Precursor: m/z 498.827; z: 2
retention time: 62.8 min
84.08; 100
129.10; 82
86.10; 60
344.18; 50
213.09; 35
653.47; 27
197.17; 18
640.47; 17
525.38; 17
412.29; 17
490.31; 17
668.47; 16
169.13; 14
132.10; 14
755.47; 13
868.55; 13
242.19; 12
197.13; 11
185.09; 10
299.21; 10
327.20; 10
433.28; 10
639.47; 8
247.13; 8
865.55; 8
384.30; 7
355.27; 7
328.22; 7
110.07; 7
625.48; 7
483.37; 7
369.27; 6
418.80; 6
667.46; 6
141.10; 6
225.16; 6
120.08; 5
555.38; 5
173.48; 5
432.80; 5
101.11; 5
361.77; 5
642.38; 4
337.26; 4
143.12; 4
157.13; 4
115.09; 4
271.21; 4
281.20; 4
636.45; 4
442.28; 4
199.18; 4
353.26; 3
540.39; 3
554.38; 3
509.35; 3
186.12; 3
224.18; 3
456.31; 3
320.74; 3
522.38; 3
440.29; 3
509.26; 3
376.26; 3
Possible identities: {"KLLKGIPDL": 0.99}
Modified residues: none
Monoisotopic mass: 995.6379 Da
Bond coverage: 8 of 8
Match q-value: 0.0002
From protein: Squalene monooxygenase (SQLE, Q14534)
Residues: 433-441
Organism: Homo sapiens
Neutral mass: 995.639 Da
Identified fragments: 84.08 is Imm-K-NH3 | 86.10 is Imm-L/I | 101.11 is a1 | 132.10 is y1 | 224.18 is b2-H2O | 225.16 is b2-NH3 | 242.19 is b2 | 247.13 is y2 | 299.21 is internal LKG | 337.26 is b3-H2O | 344.18 is y3 | 355.27 is b3 | 412.29 is internal LLKG | 433.28 is b8^2+ | 483.37 is b4 | 490.31 is precursor-NH3^2+ | 522.38 is b5-H2O | 540.39 is b5 | 625.48 is a6 | 636.45 is b6-NH3 | 642.38 is y6 | 653.47 is b6 | 755.47 is y7 | 865.55 is b8 | 868.55 is y8

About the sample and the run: Sample: Homo sapiens. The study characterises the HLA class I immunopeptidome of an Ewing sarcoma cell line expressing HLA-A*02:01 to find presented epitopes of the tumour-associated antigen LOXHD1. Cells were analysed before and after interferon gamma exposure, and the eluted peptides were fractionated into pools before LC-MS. Sample conditions: run type: fraction series; strain: SK-N-MC expressing HLA-A*02:01; material: cells; health: Ewing sarcoma; treatment: interferon gamma; dose: 100 IU/mL; time: 24 h; extract: HLA class I peptides (bb7.2 immunoprecipitation); fraction: 4. No protease step here; the peptides were measured undigested. Instrument: Orbitrap Fusion (fragmentation by HCD).